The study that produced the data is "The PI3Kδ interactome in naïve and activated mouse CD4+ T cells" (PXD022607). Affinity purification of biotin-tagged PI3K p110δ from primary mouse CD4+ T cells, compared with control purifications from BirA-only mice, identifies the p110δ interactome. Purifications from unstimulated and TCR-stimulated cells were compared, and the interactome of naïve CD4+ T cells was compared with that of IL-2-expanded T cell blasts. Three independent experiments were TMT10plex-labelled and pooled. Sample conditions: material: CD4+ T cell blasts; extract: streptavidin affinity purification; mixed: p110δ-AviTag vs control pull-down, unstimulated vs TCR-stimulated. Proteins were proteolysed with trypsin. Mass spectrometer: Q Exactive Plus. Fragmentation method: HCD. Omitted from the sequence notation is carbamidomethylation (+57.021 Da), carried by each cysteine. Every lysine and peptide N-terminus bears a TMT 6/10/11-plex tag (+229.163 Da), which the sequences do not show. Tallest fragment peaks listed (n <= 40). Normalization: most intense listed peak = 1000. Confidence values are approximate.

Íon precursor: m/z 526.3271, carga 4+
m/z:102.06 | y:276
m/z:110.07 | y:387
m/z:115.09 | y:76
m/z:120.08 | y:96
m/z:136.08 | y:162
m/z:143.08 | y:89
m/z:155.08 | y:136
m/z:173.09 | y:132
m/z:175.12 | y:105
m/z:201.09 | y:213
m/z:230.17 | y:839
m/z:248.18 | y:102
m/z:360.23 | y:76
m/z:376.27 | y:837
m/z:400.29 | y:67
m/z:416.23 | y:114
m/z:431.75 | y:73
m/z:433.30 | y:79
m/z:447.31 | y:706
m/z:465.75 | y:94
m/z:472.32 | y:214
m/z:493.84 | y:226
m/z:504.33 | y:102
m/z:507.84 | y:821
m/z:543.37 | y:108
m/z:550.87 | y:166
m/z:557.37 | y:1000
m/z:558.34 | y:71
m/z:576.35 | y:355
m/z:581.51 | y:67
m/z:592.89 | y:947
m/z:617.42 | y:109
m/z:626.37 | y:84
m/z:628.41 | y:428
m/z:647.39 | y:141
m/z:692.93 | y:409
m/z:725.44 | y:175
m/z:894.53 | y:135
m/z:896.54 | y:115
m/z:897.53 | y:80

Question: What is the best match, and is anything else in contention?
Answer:
1. KVLSGAVAAEAAEAK - 0.90

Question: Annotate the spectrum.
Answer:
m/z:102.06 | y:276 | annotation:immonium E
m/z:110.07 | y:387 | annotation:unknown
m/z:115.09 | y:76 | annotation:internal AA-28
m/z:120.08 | y:96 | annotation:unknown
m/z:136.08 | y:162 | annotation:unknown
m/z:143.08 | y:89 | annotation:internal AA
m/z:155.08 | y:136 | annotation:unknown
m/z:173.09 | y:132 | annotation:internal AE-28
m/z:175.12 | y:105 | annotation:unknown
m/z:201.09 | y:213 | annotation:internal AE
m/z:230.17 | y:839 | annotation:cleaved tag
m/z:248.18 | y:102 | annotation:unknown
m/z:360.23 | y:76 | annotation:unknown
m/z:376.27 | y:837 | annotation:y1
m/z:400.29 | y:67 | annotation:b3^2
m/z:416.23 | y:114 | annotation:unknown
m/z:431.75 | y:73 | annotation:unknown
m/z:433.30 | y:79 | annotation:unknown
m/z:447.31 | y:706 | annotation:y2
m/z:465.75 | y:94 | annotation:unknown
m/z:472.32 | y:214 | annotation:b5^2
m/z:493.84 | y:226 | annotation:unknown
m/z:504.33 | y:102 | annotation:unknown
m/z:507.84 | y:821 | annotation:b6^2
m/z:543.37 | y:108 | annotation:unknown
m/z:550.87 | y:166 | annotation:unknown
m/z:557.37 | y:1000 | annotation:b7^2
m/z:558.34 | y:71 | annotation:y3-18
m/z:576.35 | y:355 | annotation:y3
m/z:581.51 | y:67 | annotation:unknown
m/z:592.89 | y:947 | annotation:b8^2
m/z:617.42 | y:109 | annotation:unknown
m/z:626.37 | y:84 | annotation:unknown
m/z:628.41 | y:428 | annotation:b9^2
m/z:647.39 | y:141 | annotation:y4
m/z:692.93 | y:409 | annotation:b10^2
m/z:725.44 | y:175 | annotation:unknown
m/z:894.53 | y:135 | annotation:unknown
m/z:896.54 | y:115 | annotation:unknown
m/z:897.53 | y:80 | annotation:unknown